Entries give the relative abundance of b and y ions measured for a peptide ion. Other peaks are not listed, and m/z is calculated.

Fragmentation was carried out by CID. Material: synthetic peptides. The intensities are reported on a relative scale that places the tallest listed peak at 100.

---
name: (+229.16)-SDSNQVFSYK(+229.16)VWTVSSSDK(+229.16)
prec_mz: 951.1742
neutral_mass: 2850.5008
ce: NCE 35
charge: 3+
Mz: [317.202,376.276,432.229,491.303,519.261,569.801,578.335,633.304,665.367,752.399,761.363,797.964,807.930,851.467,857.464,860.431,879.496,923.012,996.546,1001.028,1007.500,1046.080,1050.562,1094.078,1094.532,1110.109,1137.594,1138.594,1167.131,1181.110,1210.647,1237.663,1238.623,1257.595,1268.160,1594.921,1614.853,1713.921,1992.084]
intensity: [2,52,18,5,2,2,7,5,13,45,11,7,43,22,81,19,14,24,18,30,11,11,28,7,17,4,8,41,5,4,43,17,100,5,6,4,1,4,2]
assignment: ["b1","y1","b2","y2","b3","y8^2","y3","b4","y4","y5","b5","y10^2","b10^2","y6","b11^2","b6","y11^2","y12^2","y13^2","b13^2","b7","y14^2","b14^2","b15^2","b8","y15^2","b16^2","y8","y16^2","b17^2","y17^2","y9","b18^2","b9","y18^2","y10","b10","b11","y13"]

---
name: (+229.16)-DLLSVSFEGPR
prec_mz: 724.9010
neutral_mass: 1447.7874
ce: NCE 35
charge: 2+
Mz: [272.172,329.193,345.197,346.672,458.236,571.365,605.304,658.397,692.336,757.466,791.405,844.498,878.437,991.566,1104.605,1120.609,1177.630,1274.683]
intensity: [2,78,72,8,54,58,9,36,36,29,21,32,77,68,57,100,18,8]
assignment: ["y2","y3","b1","y6^2","y4","b3","y5","b4","y6","b5","y7","b6","y8","b7","y10","b8","b9","b10"]

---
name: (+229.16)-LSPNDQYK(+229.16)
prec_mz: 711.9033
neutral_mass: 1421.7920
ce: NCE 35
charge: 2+
Mz: [343.254,376.276,430.286,497.264,527.339,539.339,540.780,641.382,667.398,756.409,782.425,884.468,896.468,993.520,1047.531,1080.552]
intensity: [26,19,43,3,1,15,5,10,93,100,12,9,4,71,8,27]
assignment: ["b1","y1","b2","y6^2","b3","y2","y7^2","b4","y3","b5","y4","b6","y5","y6","b7","y7"]

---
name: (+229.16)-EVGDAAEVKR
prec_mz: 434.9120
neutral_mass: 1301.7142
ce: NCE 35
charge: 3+
Mz: [152.111,175.119,201.645,266.166,301.685,303.214,337.203,359.213,394.717,402.282,423.227,458.281,472.762,515.303,531.325,564.809,602.362,630.330,673.399,701.367,772.404,788.426,901.446,1000.515]
intensity: [1,38,14,7,30,22,100,14,13,58,47,14,7,17,71,14,32,99,6,48,17,2,8,2]
assignment: ["y2^2","y1","y3^2","y4^2","y5^2","y2","y6^2","b1","y7^2","y3","y8^2","b2","y9^2","b3","y4","b9^2","y5","b4","y6","b5","b6","y7","b7","b8"]

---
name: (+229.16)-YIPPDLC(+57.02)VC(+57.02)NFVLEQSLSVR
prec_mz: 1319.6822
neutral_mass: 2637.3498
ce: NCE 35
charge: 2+
Mz: [393.234,474.303,506.318,561.336,603.370,689.394,700.423,775.903,815.450,818.437,855.919,912.461,928.534,931.521,1018.501,1030.589,1067.027,1088.565,1123.569,1177.658,1187.633,1291.700,1347.664,1451.731,1461.707,1550.800,1608.775,1707.844,1710.830,1820.928,1823.914,1938.941,1949.970]
intensity: [13,2,38,4,2,8,1,2,25,9,2,2,7,13,4,9,100,5,7,9,4,18,2,11,4,7,3,5,11,3,33,8,3]
assignment: ["b1","y4","b2","y5","b3","y6","b4","y13^2","b5","y7","y14^2","y15^2","b6","y8","y17^2","y9","y18^2","b7","y19^2","y10","b8","y11","b9","y12","b10","y13","b11","b12","y14","b13","y15","y16","b14"]

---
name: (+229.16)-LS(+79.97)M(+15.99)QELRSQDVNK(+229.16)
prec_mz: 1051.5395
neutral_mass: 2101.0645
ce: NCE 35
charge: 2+
Mz: [343.254,376.276,490.319,510.253,589.387,704.414,757.350,785.347,796.917,832.473,863.905,880.416,914.389,919.505,1027.473,1075.606,1183.574,1188.690,1317.732,1398.665,1445.791,1513.692,1592.826,1612.760]
intensity: [4,11,16,3,100,11,1,2,7,8,3,6,8,14,3,6,6,17,4,4,2,27,8,4]
assignment: ["b1","y1","y2","b2","y3","y4","b10^2","b4","y11^2","y5","b12^2","y12^2","b5","y6","b6","y7","b7","y8","y9","b9","y10","b10","y11","b11"]

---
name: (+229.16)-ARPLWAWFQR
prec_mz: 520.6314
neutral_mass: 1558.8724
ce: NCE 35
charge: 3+
Mz: [175.119,225.627,229.158,277.684,301.207,303.178,318.666,334.226,354.185,427.266,447.224,450.246,457.308,462.784,503.767,552.293,554.361,555.824,629.358,630.343,636.325,667.445,693.388,707.362,853.525,893.442,924.562,1006.526,1103.578,1110.641,1257.709]
intensity: [26,2,13,4,6,6,5,9,1,14,9,30,17,44,12,9,2,100,58,68,50,5,77,60,3,17,6,1,9,5,5]
assignment: ["y1","y3^2","b2^2","b3^2","b1","y2","y4^2","b4^2","y5^2","b5^2","y6^2","y3","b2","b6^2","y7^2","y8^2","b3","b7^2","b8^2","y9^2","y4","b4","b9^2","y5","b5","y6","b6","y7","y8","b7","b8"]

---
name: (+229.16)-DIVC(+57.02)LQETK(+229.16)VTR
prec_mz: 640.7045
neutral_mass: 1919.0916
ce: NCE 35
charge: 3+
Mz: [188.121,276.167,345.197,366.750,375.235,417.274,458.281,481.795,545.825,557.350,602.367,682.382,717.380,731.916,732.493,773.439,788.458,822.973,830.464,833.541,873.497,958.523,962.583,1087.566,1090.642,1188.613,1203.726,1363.756,1462.825]
intensity: [1,3,39,3,7,47,82,7,8,91,30,23,44,27,25,56,100,38,25,11,73,13,10,16,8,4,6,3,2]
assignment: ["y3^2","y2","b1","y4^2","y3","y5^2","b2","y6^2","y7^2","b3","y8^2","y9^2","b4","y10^2","y4","b9^2","y11^2","b10^2","b5","y5","b11^2","b6","y6","b7","y7","b8","y8","y9","y10"]

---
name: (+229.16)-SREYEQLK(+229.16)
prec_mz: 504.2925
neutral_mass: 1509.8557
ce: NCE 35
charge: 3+
Mz: [237.155,245.184,301.677,309.213,317.202,376.276,383.208,447.730,455.266,473.303,489.360,511.759,568.301,597.838,602.346,617.418,746.461,894.452,909.524,1022.510,1135.594]
intensity: [9,2,17,2,2,98,9,70,2,4,100,28,22,4,4,52,9,7,9,4,4]
assignment: ["b2^2","y2^2","b3^2","y3^2","b1","y1","b4^2","b5^2","y5^2","b2","y2","b6^2","b7^2","y7^2","b3","y3","y4","b5","y5","b6","b7"]

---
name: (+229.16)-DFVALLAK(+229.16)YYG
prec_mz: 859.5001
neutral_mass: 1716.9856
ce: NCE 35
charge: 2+
Mz: [345.197,492.266,591.334,658.921,662.371,687.405,740.452,759.424,775.455,821.984,830.461,888.539,943.545,959.576,1056.629,1127.666,1226.735,1316.834,1373.803]
intensity: [5,5,8,100,9,3,22,6,11,40,9,6,8,3,5,8,3,3,3]
assignment: ["b1","b2","b3","b8^2","b4","y10^2","b9^2","y4","b5","b10^2","y5","b6","y6","b7","y7","y8","y9","b8","y10"]

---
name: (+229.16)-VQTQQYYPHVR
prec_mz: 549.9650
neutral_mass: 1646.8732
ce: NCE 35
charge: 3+
Mz: [175.119,206.127,254.653,274.187,329.239,336.185,411.246,417.716,457.297,481.746,508.299,558.345,596.299,660.328,671.362,686.403,687.854,737.388,814.462,834.426,962.484,977.525,1140.589]
intensity: [5,3,11,6,7,6,7,6,27,10,100,12,2,3,49,21,14,18,39,38,17,15,4]
assignment: ["y1","y3^2","y4^2","y2","b1","y5^2","y3","y6^2","b2","y7^2","y4","b3","y9^2","y10^2","y5","b4","b9^2","b10^2","b5","y6","y7","b6","b7"]

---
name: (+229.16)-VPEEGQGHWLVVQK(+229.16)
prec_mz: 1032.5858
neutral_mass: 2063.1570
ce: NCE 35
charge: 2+
Mz: [329.239,376.276,504.334,532.272,555.334,603.403,625.312,681.854,684.377,690.901,702.471,731.388,741.398,755.422,780.922,815.555,844.952,868.470,869.457,926.478,1001.635,1063.537,1138.693,1195.715,1249.616,1323.773,1362.700,1380.795,1461.769,1509.838,1560.837,1688.896,1735.933]
intensity: [11,9,15,3,5,27,4,6,9,3,19,5,2,4,2,22,3,100,14,7,32,12,9,13,10,2,12,13,16,5,11,5,41]
assignment: ["b1","y1","y2","b8^2","b3","y3","b9^2","b10^2","b4","y10^2","y4","b11^2","b5","y11^2","b12^2","y5","b13^2","y13^2","b6","b7","y6","b8","y7","y8","b9","y9","b10","y10","b11","y11","b12","b13","y13"]